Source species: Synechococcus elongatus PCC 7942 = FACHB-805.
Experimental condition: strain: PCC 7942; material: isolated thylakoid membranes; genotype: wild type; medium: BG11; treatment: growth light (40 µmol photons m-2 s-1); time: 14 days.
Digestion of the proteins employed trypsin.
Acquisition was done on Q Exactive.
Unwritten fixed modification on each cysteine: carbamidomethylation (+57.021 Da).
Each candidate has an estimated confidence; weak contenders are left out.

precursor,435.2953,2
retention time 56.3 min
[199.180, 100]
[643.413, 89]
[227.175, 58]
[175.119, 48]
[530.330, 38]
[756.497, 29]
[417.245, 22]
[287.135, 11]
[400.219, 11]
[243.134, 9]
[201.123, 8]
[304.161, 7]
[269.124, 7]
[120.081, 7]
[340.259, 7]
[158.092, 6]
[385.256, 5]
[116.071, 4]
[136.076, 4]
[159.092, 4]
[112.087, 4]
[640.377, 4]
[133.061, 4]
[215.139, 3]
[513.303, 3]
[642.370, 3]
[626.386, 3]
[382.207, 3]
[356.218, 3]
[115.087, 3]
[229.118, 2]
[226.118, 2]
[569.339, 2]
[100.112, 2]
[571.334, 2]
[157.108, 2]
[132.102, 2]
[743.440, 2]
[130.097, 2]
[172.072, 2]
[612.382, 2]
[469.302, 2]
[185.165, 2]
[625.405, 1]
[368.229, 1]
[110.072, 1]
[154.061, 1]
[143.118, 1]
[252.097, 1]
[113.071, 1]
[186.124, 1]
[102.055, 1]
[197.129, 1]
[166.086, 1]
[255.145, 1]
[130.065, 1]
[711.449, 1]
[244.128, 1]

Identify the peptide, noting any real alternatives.
  ILLLLER, 99%

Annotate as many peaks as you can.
[(102.055, "imm. E"), (112.087, "imm. R-NH3"), (157.108, "y1-H2O"), (158.092, "y1-NH3"), (175.119, "y1"), (199.180, "a2"), (215.139, "internal-LE-CO"), (227.175, "b2"), (243.134, "internal-LE"), (287.135, "y2-NH3"), (304.161, "y2"), (340.259, "b3"), (356.218, "internal-LLE"), (400.219, "y3-NH3"), (417.245, "y3"), (469.302, "internal-LLLE"), (513.303, "y4-NH3"), (530.330, "y4"), (625.405, "y5-H2O"), (626.386, "y5-NH3"), (643.413, "y5"), (756.497, "y6")]

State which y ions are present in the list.
y1, y2, y3, y4, y5 and y6.

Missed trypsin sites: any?
No missed cleavages.

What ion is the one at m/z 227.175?
Ion: b2. m/z: 227.175. Corresponds to the first 2 residues (IL), charge 1+.

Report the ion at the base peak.
m/z 199.180 is a2: the first 2 residues (IL), charge 1+, minus CO.